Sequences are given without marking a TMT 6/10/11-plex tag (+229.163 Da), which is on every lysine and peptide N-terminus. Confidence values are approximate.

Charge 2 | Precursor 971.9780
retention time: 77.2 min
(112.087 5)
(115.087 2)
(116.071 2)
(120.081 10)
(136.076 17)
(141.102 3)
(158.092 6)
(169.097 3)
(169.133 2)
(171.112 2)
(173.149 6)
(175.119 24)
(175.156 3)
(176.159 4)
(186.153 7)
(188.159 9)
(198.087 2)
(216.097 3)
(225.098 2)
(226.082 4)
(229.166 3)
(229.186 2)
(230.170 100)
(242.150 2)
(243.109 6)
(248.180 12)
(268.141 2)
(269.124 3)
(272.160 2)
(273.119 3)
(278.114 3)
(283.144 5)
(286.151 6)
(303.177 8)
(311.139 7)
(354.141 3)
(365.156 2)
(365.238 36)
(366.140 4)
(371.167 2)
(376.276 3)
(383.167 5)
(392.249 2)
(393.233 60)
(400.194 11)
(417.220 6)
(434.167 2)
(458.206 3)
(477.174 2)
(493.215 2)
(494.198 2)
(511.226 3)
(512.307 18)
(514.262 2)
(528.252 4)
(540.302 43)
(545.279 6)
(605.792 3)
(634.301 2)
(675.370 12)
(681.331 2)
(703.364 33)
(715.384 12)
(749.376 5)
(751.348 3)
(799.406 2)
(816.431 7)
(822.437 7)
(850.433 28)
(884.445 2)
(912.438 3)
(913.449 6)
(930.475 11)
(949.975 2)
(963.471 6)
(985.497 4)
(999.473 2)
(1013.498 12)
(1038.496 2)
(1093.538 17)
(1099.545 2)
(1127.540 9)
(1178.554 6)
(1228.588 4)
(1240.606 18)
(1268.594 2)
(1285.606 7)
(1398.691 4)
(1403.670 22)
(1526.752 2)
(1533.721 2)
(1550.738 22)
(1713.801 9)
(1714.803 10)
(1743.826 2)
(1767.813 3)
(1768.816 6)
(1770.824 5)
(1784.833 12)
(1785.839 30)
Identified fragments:
| m/z | ion |
|---|---|
| 175.119 | y1 +R |
| 303.177 | y2 +Q |
| 417.220 | y3 +N |
| 545.279 | y4 +Q |
| 715.384 | y6 +GL |
| 816.431 | y7 +T |
| 930.475 | y8 +N |
| 1093.538 | y9 +Y |
| 1240.606 | y10 +F |
| 1403.670 | y11 +Y |
| 1550.738 | y12 +F |
| 393.233 | b1 +Y |
| 540.302 | b2 +F |
| 703.364 | b3 +Y |
| 850.433 | b4 +F |
| 1013.498 | b5 +Y |
| 1127.540 | b6 +N |
| 1228.588 | b7 +T |
| 1285.606 | b8 +G |
| 1398.691 | b9 +L |
| 1526.752 | b10 +Q |
| 158.092 | y1-NH3 |
| 286.151 | y2-NH3 |
| 400.194 | y3-NH3 |
| 528.252 | y4-NH3 |
| 799.406 | y7-NH3 |
| 913.449 | y8-NH3 |
| 1533.721 | y12-NH3 |
| 365.238 | a1 |
| 512.307 | a2 |
| 675.370 | a3 |
| 822.437 | a4 |
| 985.497 | a5 |
| 1099.545 | a6 |
| 963.471 | p-NH3++ |
| 171.112 | int(GL) |
| 198.087 | int(NT-H2O) |
| 216.097 | int(NT) |
| 242.150 | int(LQ) |
| 243.109 | int(QN) |
| 272.160 | int(TGL) |
| 273.119 | int(NTG) |
| 278.114 | int(YN) |
| 283.144 | int(FY-CO) |
| 311.139 | int(FY) |
| 371.167 | int(QNQ) |
| 458.206 | int(FYF) |
| 112.087 | R-NH3 immonium |
| 120.081 | F immonium |
| 136.076 | Y immonium |
| 230.170 | intact tag |
Top candidate: YFYFYNTGLQNQR, very strong
Precursor mass error: -8.3 ppm | Explained intensity: 75% | Backbone bonds with an ion: 12 of 12 | From protein: Prolyl endopeptidase (PREP, A0A9L0R1L6) | Residues: 86-98 | Protein's organism: Equus caballus | Neutral mass: 1941.941 Da

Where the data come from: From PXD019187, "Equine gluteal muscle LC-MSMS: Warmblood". Organism of origin: Equus caballus. Sample conditions: strain: Warmblood; material: gluteus medius muscle; mixed groups: myofibrillar myopathy and control horses in one TMT10 set; extract: RIPA buffer protein extract, tryptic peptides. The digest was prepared with trypsin. Instrument = Q Exactive HF.